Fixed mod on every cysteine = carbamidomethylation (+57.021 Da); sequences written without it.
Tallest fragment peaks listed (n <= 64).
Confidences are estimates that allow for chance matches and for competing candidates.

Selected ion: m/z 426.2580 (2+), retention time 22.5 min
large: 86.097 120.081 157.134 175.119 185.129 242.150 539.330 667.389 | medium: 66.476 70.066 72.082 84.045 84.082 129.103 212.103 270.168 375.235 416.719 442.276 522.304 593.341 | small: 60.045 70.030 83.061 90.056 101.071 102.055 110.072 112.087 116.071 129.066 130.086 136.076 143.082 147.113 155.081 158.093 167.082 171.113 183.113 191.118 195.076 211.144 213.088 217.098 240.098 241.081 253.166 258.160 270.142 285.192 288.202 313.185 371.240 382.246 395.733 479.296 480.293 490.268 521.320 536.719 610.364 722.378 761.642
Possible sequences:
* ALGAPPGIR (prob. 99%)
Formula: C38H66N12O10
Calculated mass: 850.5025 Da
Precursor error: -1.2 ppm
Explained intensity: 67%
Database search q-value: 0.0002
Source protein: Holo-[acyl-carrier-protein] synthase (acpS, Q1D4A0)
Residues: 64-72
Taxon: Myxococcus xanthus
Precursor neutral mass: 850.501 Da
Order not shown by the fragments: A1-L2, P6-G7
Fragment assignments: 70.066 (P immonium), 86.097 (L/I immonium), 101.071 (int(GA-CO)), 112.087 (R-NH3 immonium), 129.066 (int(GA)), 155.081 (int(PG)), 157.134 (a2), 158.093 (y1-NH3), 171.113 (int(LG)), 175.119 (y1), 185.129 (b2), 242.150 (b3), 270.168 (y5^2+), 285.192 (a4), 288.202 (y2), 313.185 (b4), 442.276 (y4), 522.304 (y5-NH3), 539.330 (y5), 593.341 (y6-NH3), 610.364 (y6), 667.389 (y7)

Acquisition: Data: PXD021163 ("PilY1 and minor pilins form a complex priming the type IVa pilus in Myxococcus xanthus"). The sample is from Myxococcus xanthus DK 1622. For digestion, trypsin was used. The spectra were recorded on Q Exactive.